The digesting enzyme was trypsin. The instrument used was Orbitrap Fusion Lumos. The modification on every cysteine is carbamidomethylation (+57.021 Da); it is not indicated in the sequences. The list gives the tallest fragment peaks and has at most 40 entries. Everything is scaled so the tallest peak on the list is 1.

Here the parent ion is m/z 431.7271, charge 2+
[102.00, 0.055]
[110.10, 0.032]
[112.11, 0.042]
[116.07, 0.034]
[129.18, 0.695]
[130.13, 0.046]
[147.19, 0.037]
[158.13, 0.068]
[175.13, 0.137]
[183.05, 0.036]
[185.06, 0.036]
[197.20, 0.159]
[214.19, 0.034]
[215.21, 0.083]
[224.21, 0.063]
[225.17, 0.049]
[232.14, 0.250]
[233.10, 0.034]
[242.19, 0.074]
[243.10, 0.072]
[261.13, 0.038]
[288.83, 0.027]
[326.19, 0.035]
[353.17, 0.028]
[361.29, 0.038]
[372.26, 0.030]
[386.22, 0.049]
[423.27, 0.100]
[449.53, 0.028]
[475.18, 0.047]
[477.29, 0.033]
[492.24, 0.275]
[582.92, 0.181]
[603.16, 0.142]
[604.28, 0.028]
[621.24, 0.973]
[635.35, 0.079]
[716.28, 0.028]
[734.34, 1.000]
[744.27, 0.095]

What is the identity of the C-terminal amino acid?
Arginine, i.e. R.

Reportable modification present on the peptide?
Nope.

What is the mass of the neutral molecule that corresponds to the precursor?
Neutral mass = 2 × (m/z − 1.00728) = 861.440 Da.

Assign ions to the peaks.
y2 (232.14) | y4 (492.24) | y6 (734.34) | b2 (242.19) | b2-NH3 (225.17) | a2 (214.19)

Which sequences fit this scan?
* KLEMEGR: 98%

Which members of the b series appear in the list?
b2.

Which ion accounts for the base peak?
Ion y6 is the peak at m/z 734.34: the last 6 residues (LEMEGR), charge 1+.

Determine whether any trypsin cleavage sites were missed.
No cut occurred after K1, so the count is 1.